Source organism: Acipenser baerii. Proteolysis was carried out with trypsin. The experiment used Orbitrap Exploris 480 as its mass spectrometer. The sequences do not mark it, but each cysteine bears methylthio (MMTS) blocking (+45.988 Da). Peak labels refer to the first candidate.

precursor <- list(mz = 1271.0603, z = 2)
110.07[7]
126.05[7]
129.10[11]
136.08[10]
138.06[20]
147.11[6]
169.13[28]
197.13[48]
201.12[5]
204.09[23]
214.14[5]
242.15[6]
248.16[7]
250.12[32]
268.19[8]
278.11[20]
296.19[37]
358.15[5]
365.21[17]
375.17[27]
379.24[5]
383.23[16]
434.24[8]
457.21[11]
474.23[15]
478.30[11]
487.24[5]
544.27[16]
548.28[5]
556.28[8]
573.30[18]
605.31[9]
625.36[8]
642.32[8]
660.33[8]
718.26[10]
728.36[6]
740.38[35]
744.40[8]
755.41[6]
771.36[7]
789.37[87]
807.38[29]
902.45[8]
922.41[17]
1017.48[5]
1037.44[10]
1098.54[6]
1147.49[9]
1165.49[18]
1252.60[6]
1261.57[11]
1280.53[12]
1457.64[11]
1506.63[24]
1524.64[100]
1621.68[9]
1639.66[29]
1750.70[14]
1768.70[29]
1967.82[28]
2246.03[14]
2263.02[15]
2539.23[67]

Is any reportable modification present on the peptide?
Yes - oxidation on W16.

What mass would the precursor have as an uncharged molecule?
Applying (m/z − 1.00728) × 2 yields 2540.106 Da.

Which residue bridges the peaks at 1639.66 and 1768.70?
The interval measures 129.04 and matches glutamate (E), residue mass 129.04.

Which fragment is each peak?
y1 at 147.11; y2 at 248.16; y3 at 434.24; y4 at 548.28; y5 at 605.31; y6 at 807.38; y7 at 922.41; y8 at 1037.44; y9 at 1165.49; y10 at 1280.53; y12 at 1524.64; y13 at 1639.66; y14 at 1768.70; b2 at 278.11; b3 at 375.17; b4 at 474.23; b5 at 573.30; b9 at 1017.48; y1-H2O at 129.10; y6-H2O at 789.37; y9-H2O at 1147.49; y12-H2O at 1506.63; y14-H2O at 1750.70; b4-NH3 at 457.21; b5-NH3 at 556.28; b6-H2O at 642.32; b7-H2O at 755.41; a2 at 250.12; PV-CO internal at 169.13; PV internal at 197.13; SI internal at 201.12; GNW internal at 358.15; PVVS internal at 383.23; PVVSIE internal at 625.36; PFDQDD internal at 718.26; immonium Y at 136.08

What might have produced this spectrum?
NYPVVSIEDPFDQDDW[Oxidation]GNWTK (prob. 90%)

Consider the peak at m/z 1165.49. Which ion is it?
The ion y9 accounts for m/z 1165.49: the last 9 residues (QDDWGNWTK), charge 1+.

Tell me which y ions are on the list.
y1, y2, y3, y4, y5, y6, y7, y8, y9, y10, y12, y13 and y14.

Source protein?
phosphopyruvate hydratase (A4ZDY5), residues 286 to 306; number of other genes with the same peptide: 1.

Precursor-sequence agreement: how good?
Calculated m/z: 1271.0639; error: -2.8 ppm.